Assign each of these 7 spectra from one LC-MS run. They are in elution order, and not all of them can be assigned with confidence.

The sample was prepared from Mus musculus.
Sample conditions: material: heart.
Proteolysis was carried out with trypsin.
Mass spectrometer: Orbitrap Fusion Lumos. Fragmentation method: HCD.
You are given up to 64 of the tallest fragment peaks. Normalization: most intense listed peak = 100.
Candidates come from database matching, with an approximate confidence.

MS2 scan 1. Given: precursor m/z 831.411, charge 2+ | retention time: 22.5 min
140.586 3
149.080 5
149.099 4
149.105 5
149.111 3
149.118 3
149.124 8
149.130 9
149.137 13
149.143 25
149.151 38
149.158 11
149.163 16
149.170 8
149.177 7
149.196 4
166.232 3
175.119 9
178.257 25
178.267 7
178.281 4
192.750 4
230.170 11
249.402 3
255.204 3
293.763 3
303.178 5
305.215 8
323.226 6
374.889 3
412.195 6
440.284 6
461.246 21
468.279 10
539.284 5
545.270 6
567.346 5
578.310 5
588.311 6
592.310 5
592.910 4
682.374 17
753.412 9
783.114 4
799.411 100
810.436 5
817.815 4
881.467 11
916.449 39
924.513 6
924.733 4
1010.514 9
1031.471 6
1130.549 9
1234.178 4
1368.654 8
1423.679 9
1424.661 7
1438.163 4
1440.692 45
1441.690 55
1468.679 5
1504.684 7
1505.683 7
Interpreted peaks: y1 +R = 175.12, y2 +Q = 303.18, b1 +[TMTpro]-Y = 468.28, b2 +V = 567.35, b3 +D = 682.37, b4 +A = 753.41, b5 +G = 810.44, b6 +A = 881.47, b7 +E = 1010.51, y5-CH4SO = 588.31, y9-CH4SO = 916.45, y10-CH4SO = 1031.47, y11-CH4SO = 1130.55, a1 = 440.28, precursor-CH4SO^2 = 799.41, whole tag = 305.22
Sequence: [TMTpro]-YVDAGAETM[Oxidation]TQR (prob. 90%)
Intensity explained: 35%
Bond coverage: 9 of 11
Protein match: Adenylate kinase isoenzyme 1 (Ak1, Q9R0Y5)
Location: 117-128
Organism: Mus musculus
Observed mass: 1660.807 Da
Specificity: one end was not made by the enzyme
Residues the ladder does not order: T8-T10

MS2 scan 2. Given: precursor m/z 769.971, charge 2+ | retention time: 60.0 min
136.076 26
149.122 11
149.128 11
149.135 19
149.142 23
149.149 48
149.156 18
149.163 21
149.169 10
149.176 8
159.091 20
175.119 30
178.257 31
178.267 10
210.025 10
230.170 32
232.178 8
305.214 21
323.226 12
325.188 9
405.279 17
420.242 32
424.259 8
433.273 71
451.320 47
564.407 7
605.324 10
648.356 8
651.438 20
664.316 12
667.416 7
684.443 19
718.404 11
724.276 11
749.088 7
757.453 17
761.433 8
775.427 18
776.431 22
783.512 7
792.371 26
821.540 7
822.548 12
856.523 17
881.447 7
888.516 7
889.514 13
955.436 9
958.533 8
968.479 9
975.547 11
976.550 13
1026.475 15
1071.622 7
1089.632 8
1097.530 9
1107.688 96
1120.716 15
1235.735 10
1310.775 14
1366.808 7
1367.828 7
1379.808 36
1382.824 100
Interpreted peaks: y1 +K[TMTpro] = 451.32, y2 +I = 564.41, y3 +S = 651.44, y5 +GI = 821.54, b1 +[TMTpro]-D = 420.24, b4 +AGG = 605.32, b5 +L = 718.40, b6 +G = 775.43, b7 +I = 888.52, b8 +S = 975.55, whole tag = 305.21
Sequence: [TMTpro]-DAGGLGISIK[TMTpro] (prob. 90%)
Intensity explained: 16%
Bond coverage: 7 of 9
Protein match: Alpha-1-syntrophin (Snta1, Q61234)
Location: 88-97
Organism: Mus musculus
Observed mass: 1537.927 Da
Specificity: one end was not made by the enzyme
Residues the ladder does not order: A2-G4

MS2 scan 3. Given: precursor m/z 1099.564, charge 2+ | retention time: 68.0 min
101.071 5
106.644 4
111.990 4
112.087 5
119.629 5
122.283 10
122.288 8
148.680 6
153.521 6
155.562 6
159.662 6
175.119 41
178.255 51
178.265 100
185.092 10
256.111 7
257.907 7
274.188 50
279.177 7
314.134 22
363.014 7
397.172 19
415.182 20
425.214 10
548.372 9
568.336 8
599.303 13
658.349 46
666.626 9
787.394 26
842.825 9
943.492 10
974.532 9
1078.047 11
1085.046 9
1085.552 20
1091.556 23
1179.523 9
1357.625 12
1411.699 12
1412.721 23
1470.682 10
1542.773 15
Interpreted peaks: y1 +R = 175.12, y2 +V = 274.19, y6 = 658.35, y7 +E = 787.39, b2 +SP = 185.09, b3 +E = 314.13, b4 +T = 415.18, b6 +IA = 599.30, b4-H2O = 397.17, R-NH3 immonium = 112.09
Sequence: SPETIALIWERDEPGTEVR (prob. 90%)
Intensity explained: 36%
Bond coverage: 8 of 18
Protein match: Acetyl-coenzyme A synthetase 2-like, mitochondrial (Acss1, Q99NB1)
Location: 115-133
Organism: Mus musculus
Observed mass: 2197.113 Da
Residues the ladder does not order: S1-P2, I5-A6, L7-D12, P14-E17

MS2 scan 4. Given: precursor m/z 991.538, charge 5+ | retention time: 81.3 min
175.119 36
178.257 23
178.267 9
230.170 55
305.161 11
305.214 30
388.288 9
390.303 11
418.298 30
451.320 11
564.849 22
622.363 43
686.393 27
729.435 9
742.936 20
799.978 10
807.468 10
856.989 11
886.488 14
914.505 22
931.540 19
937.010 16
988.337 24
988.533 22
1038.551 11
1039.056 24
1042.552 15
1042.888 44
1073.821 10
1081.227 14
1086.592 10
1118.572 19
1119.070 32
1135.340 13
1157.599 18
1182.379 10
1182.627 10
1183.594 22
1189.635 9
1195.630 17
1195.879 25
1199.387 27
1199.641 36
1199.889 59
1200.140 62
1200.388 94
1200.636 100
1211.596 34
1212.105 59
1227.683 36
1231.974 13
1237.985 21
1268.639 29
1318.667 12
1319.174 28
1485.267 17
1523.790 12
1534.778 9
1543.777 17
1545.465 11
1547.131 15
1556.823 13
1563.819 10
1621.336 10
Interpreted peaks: y1 +R = 175.12, y9 = 931.54, y12 +PQA = 1227.68, y20^2 = 1038.55, y21^2 +C[Carbamidomethyl] = 1118.57, y23^2 +GE = 1211.60, y25^2 +TL = 1318.67, y27^3 +GK[TMTpro] = 1042.55, b1 +[TMTpro]-L = 418.30, b4^2 +YK[TMTpro]D = 564.85, b5^2 +D = 622.36, b6^2 +Q = 686.39, b7^2 +L = 742.94, b9^2 +LD = 856.99, b10^2 +D = 914.51, y2-NH3 = 305.16, a1 = 390.30, whole tag = 305.21, y20^2 isotope = 1039.06, y27^3 isotope = 1042.89, y21^2 isotope = 1119.07, y23^2 isotope = 1212.11, y25^2 isotope = 1319.17
Sequence: [TMTpro]-LYK[TMTpro]DDQLLDDGK[TMTpro]TLGEC[Carbamidomethyl]GFTSQTARPQAPATVGLAFR via the M+1 peak (prob. 55%) or [TMTpro]-LYK[TMTpro]DDQLLDDGK[TMTpro]TLGEC[Carbamidomethyl]GFTSQ[Deamidated]TARPQAPATVGLAFR (prob. 30%) or none of these (prob. 15%)
Protein match: Elongin-B (Elob, P62869)
Location: 44-80
Organism: Mus musculus
Observed mass: 4952.654 Da (M+1 peak)

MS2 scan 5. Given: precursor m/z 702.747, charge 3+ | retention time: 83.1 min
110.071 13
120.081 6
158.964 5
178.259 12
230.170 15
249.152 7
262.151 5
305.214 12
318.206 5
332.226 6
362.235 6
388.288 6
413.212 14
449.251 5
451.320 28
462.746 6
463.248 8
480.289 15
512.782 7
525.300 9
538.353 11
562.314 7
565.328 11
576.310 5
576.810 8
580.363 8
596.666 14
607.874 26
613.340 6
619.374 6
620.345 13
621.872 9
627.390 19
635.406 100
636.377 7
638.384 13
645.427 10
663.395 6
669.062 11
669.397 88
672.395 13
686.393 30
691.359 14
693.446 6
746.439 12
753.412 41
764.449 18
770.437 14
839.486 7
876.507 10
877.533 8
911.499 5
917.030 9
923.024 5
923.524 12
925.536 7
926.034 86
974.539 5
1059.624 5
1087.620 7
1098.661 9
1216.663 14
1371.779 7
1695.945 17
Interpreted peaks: y1 +K[TMTpro] = 451.32, y2 +E = 580.36, y3 +L = 693.45, y10^2 = 746.44, b3 +[TMTpro]-NGH = 613.34, b5^2 +PD = 413.21, b6^2 +V = 462.75, b8^2 +VQ = 576.31, H immonium = 110.07, F immonium = 120.08, whole tag = 305.21, b6^2 isotope = 463.25, b8^2 isotope = 576.81
Sequence: [TMTpro]-NGHPDVVQFLLEK[TMTpro] via the M+2 peak (prob. 75%) or none of these (prob. 25%)
Observed mass: 2105.219 Da (M+2 peak)

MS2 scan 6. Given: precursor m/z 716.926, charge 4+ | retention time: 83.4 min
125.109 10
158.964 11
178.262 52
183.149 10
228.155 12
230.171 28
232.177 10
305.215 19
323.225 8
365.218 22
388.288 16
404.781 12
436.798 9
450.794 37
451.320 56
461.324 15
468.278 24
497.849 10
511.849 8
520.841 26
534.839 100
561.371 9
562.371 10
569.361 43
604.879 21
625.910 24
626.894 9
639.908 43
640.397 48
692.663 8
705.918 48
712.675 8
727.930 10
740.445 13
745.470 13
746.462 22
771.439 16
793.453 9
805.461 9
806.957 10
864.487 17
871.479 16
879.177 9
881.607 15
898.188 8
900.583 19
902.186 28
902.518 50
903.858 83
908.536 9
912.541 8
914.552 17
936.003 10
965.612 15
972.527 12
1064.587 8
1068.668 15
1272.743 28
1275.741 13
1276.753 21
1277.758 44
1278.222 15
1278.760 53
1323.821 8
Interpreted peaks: y1 +K[TMTpro] = 451.32, y7^2 = 727.93, y8^2 +M = 793.45, y10^2 +AA = 864.49, y12^2 +TD = 972.53, y14^2 +AI = 1064.59, b2^2 +[TMTpro]-K[TMTpro]A = 404.78, b3^2 +I = 461.32, b4^2 +T = 511.85, b5^2 +D = 569.36, b6^2 +A = 604.88, b7^2 +A = 640.40, b8^2 +M = 705.92, b14^3 = 805.46, precursor-NH3^4 = 712.68, whole tag = 305.22
Sequence: [TMTpro]-K[TMTpro]AITDAAMM[Oxidation]AE[Dehydrated]ELK[TMTpro]K[TMTpro] (prob. 45%) or [TMTpro]-K[TMTpro]AITDAAMM[Oxidation]AEE[Dehydrated]LK[TMTpro]K[TMTpro] (prob. 45%)
Observed mass: 2863.675 Da

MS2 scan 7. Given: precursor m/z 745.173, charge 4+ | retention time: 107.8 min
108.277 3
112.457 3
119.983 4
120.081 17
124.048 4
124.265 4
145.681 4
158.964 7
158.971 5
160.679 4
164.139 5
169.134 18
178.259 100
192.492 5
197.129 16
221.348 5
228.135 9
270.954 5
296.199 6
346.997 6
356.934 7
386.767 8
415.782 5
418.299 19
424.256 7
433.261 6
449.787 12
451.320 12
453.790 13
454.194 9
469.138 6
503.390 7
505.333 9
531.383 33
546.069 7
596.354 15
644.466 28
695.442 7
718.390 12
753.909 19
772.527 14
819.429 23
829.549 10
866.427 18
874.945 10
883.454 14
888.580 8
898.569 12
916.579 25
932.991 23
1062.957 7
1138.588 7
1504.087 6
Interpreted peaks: y1 +K[TMTpro] = 451.32, y5^2 = 453.79, y8^2 +AVD = 596.35, y10^2 +ED = 718.39, y11^2 +A = 753.91, y12^2 +M = 819.43, y13^2 +Q = 883.45, y14^2 +V = 932.99, b1 +[TMTpro]-I = 418.30, b2 +I = 531.38, b3 +L = 644.47, b4 +Q = 772.53, b5 +G = 829.55, b6 +S = 916.58, y13-NH3^2 = 874.95, b6-H2O = 898.57, a2 = 503.39, a6 = 888.58, internal PV-CO = 169.13, internal PV = 197.13, internal VQ = 228.14, internal PVV = 296.20, internal PVVQ = 424.26
Sequence: [TMTpro]-IILQGSPVVQMAEDAVDGERLK[TMTpro] via the M+1 peak (prob. 99%)
Intensity explained: 54%
Bond coverage: 14 of 21
Protein match: Complement C3 (C3, P01027)
Location: 980-1001
Organism: Mus musculus
Observed mass: 2976.663 Da (M+1 peak)
Residues the ladder does not order: P7-V8, E13-D14, A15-D17, G18-L21